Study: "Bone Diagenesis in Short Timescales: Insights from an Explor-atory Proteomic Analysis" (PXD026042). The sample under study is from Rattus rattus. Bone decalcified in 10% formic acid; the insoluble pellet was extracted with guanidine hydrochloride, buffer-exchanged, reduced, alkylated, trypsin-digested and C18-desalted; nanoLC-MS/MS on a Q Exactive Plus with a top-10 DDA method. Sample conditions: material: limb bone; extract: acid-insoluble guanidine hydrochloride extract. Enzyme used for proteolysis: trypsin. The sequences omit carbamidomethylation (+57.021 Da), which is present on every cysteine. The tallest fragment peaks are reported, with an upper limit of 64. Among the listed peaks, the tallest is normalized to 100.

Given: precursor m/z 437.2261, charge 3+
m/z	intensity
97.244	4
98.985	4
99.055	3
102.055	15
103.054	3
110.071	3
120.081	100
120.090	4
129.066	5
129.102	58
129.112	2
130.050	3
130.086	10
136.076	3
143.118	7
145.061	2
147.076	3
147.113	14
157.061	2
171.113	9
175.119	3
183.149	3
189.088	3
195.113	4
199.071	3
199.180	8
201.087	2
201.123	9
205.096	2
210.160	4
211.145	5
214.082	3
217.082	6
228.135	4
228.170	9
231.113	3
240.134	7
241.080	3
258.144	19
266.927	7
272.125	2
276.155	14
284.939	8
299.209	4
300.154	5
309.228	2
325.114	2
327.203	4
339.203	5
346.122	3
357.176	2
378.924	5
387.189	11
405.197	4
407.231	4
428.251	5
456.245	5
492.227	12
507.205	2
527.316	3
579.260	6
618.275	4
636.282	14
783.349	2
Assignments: 147.113 y(1)+ +K, 276.155 y(2)+ +E, 405.197 y(3)+ +E, 492.227 y(4)+ +S, 579.260 y(5)+ +S, 636.282 y(6)+ +G, 783.349 y(7)+ +F, 228.170 b(2)+ +VK, 527.316 b(5)+ +VAE, 129.102 y(1)-H2O+, 130.086 y(1)-NH3+, 258.144 y(2)-H2O+, 387.189 y(3)-H2O+, 618.275 y(6)-H2O+, 210.160 b(2)-H2O+, 211.145 b(2)-NH3+, 309.228 b(3)-H2O+, 143.118 int VA-CO, 145.061 int GS, 171.113 int VA, 189.088 int SE-CO, 199.071 int SE-H2O, 201.087 int AE, 205.096 int FG, 217.082 int SE, 299.209 int KVA, 300.154 int VAE, 346.122 int SEE, 428.251 int KVAE, 102.055 imm(E), 120.081 imm(F)
Proposed sequence: VKVAEFGSSEEK
Conf.: 0.99
Modifications: none; Intensity explained: 73%; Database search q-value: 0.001; Protein match: Osteopontin (Spp1, P08721); Position in protein: 19-30; Observed mass: 1308.656 Da; Peptide ends: one end was not made by the enzyme